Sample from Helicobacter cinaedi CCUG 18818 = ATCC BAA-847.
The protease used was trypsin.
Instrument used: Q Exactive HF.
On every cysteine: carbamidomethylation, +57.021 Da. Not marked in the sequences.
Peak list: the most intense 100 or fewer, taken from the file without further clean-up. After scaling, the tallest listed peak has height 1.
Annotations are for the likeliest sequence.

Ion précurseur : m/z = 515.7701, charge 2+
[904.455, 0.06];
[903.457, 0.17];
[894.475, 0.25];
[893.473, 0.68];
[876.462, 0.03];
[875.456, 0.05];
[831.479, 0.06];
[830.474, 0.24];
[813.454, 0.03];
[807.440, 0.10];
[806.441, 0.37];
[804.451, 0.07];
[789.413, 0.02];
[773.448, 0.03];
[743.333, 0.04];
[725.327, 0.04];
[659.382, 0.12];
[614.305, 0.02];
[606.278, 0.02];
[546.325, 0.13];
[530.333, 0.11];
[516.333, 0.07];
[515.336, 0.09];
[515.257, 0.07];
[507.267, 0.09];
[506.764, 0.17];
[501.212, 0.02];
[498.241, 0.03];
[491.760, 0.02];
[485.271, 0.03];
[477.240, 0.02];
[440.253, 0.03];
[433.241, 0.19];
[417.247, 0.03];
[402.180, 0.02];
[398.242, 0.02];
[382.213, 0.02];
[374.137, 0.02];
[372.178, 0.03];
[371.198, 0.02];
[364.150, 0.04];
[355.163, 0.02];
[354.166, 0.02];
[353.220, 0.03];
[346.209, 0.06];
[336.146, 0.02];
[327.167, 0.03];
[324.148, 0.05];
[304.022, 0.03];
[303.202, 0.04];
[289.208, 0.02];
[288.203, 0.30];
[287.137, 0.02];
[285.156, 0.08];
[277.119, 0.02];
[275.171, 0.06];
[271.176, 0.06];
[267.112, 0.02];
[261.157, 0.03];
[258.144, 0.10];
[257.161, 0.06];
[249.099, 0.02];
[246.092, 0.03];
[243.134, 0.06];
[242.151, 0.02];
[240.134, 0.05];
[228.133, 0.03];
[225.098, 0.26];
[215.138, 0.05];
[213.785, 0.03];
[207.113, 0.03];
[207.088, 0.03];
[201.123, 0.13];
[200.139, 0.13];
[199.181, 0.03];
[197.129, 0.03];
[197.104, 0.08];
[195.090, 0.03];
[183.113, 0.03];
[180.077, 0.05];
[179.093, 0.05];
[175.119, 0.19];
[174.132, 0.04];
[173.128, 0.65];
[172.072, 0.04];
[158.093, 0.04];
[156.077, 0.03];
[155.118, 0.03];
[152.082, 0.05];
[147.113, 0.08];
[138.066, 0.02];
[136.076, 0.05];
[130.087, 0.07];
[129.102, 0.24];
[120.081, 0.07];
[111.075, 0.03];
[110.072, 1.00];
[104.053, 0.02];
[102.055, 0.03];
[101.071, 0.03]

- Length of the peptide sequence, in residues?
  8 residues.

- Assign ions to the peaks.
  175.119 (y_1 +R), 288.203 (y_2 +L), 417.247 (y_3 +E), 530.333 (y_4 +L), 659.382 (y_5 +E), 806.441 (y_6 +F), 893.473 (y_7 +S), 225.098 (b_2 +HS), 501.212 (b_4 +FE), 614.305 (b_5 +L), 743.333 (b_6 +E), 372.178 (b_6²⁺), 158.093 (y_1-NH3), 271.176 (y_2-NH3), 257.161 (y_4-NH3²⁺), 789.413 (y_6-NH3), 875.456 (y_7-H2O), 207.088 (b_2-H2O), 725.327 (b_6-H2O), 197.104 (a_2), 506.764 (precursor-H2O²⁺), 215.138 (internal-EL-CO), 243.134 (internal-EL), 277.119 (internal-FE), 364.150 (internal-SFE), 102.055 (immonium E), 110.072 (immonium H), 120.081 (immonium F), 111.075 (immonium H isotope), 289.208 (y_2 isotope), 507.267 (precursor-H2O²⁺ isotope), 807.440 (y_6 isotope), 876.462 (y_7-H2O isotope), 894.475 (y_7 isotope)

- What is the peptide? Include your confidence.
  HSFELELR
ID confidence: secure
Competing matches: none close

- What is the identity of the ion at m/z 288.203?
  The signal at m/z 288.203 corresponds to y_2, namely the last 2 residues (LR), charge 1+.

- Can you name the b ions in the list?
  b2, b4, b5 and b6.

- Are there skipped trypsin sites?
  No missed cleavages.